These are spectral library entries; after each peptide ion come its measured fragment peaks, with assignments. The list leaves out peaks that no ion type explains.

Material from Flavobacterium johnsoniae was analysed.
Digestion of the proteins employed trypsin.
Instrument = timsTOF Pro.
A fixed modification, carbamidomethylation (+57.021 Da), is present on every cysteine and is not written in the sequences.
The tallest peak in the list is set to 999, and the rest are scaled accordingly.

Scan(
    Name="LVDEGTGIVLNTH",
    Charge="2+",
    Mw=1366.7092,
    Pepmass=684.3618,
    peaks=[(328.186, 114, "b3"), (371.168, 364, "y3"), (484.253, 737, "y4"), (569.780, 141, "y11-NH3^2+"), (583.318, 433, "y5"), (675.363, 342, "precursor-H2O^2+"), (753.418, 644, "y7"), (911.493, 353, "y9"), (1023.518, 188, "y10-NH3"), (1040.526, 300, "y10"), (1155.573, 999, "y11"), (1367.719, 325, "precursor")]
)
Assignment confidence: confident, 99%